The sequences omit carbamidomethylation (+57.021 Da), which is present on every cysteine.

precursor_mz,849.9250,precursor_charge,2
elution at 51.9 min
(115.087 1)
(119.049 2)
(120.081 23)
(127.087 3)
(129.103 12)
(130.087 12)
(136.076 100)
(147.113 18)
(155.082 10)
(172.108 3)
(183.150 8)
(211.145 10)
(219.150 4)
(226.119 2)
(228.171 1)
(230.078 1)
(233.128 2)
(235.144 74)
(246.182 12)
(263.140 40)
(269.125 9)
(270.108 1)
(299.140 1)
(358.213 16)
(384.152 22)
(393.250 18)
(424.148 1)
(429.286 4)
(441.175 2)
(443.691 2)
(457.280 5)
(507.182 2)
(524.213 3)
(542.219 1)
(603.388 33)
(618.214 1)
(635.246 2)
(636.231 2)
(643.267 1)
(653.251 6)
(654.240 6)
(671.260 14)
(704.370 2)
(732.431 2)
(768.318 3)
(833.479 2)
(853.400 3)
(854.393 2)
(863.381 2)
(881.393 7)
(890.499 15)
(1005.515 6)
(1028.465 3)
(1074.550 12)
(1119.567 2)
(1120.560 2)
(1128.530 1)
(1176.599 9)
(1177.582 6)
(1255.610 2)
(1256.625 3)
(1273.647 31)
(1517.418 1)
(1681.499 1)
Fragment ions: 147.113 = y1 +K | 246.182 = y2 +V | 393.250 = y3 +F | 603.388 = y5 +PI | 732.431 = y6 +E | 833.479 = y7 +T | 890.499 = y8 +G | 1119.567 = y10 +ND | 1176.599 = y11 +G | 1273.647 = y12 +P | 263.140 = b2 +VY | 129.103 = y1-H2O | 130.087 = y1-NH3 | 228.171 = y2-H2O | 1256.625 = y12-NH3 | 235.144 = a2 | 127.087 = int(PG-CO) | 155.082 = int(PG) | 183.150 = int(PI-CO) | 211.145 = int(PI) | 230.078 = int(ND) | 269.125 = int(PGN) | 358.213 = int(PIF) | 384.152 = int(PGND) | 441.175 = int(PGNDG) | 457.280 = int(PIFV) | 542.219 = int(PGNDGT) | 120.081 = immonium F | 136.076 = immonium Y
Potential peptides:
1. VYYPGNDGTEPIFVK - confident, 99%
Chemical formula: C80H115N17O24; Monoisotopic mass: 1697.8301 Da; Explained intensity: 81%; Backbone bonds with an ion: 11 of 14; Source protein: DUF4878 domain-containing protein (HMPREF9195_01816, A0AA87TED2); Order not shown by the fragments: V1-Y2, N6-D7, P11-I12

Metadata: Proteins were digested with trypsin. Instrument = Q Exactive.